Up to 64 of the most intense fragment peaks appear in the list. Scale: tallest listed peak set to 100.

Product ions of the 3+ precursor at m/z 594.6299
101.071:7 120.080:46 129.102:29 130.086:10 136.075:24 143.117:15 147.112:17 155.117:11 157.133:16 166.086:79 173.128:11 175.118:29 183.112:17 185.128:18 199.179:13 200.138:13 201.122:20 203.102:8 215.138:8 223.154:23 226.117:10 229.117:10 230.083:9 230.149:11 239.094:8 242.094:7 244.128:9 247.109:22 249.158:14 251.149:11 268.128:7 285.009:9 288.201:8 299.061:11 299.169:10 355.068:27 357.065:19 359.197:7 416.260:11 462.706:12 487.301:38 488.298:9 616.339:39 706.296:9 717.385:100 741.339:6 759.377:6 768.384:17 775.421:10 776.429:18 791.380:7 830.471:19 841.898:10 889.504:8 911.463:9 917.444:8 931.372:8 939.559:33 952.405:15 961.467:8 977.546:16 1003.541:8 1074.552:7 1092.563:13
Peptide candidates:
1. VM[Oxidation]AEDKDFITEAQIR (0.99)
Formula: C76H124N20O27S
Protein: Alpha-actinin A (abpA, P05095)
Measured neutral mass: 1780.868 Da
Order taken from the database: A3-K6
Ions assigned: y6 717.385, immonium F 120.080, y5 616.339, y4 487.301, y1 175.118, b2 247.109, y7 830.471, b2-CH4SO 183.112, y13 2+ 768.384, y8 977.546, b8 952.405, y9 1092.563, y3 416.260, y14 2+ 841.898, y2 288.201, y9-H2O 1074.552, immonium Q 101.071, y6 2+ 359.197, b7-CH4SO 741.339, y13-H2O 2+ 759.377

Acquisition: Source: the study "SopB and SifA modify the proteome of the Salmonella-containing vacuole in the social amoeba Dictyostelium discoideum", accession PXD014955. The study's record names Dictyostelium discoideum and Salmonella enterica subsp. enterica serovar Typhimurium str. 14028S. Recorded for this sample: fraction: gel slice 3. enzyme=trypsin. Tandem mass spectra were obtained on Q Exactive by means of HCD fragmentation.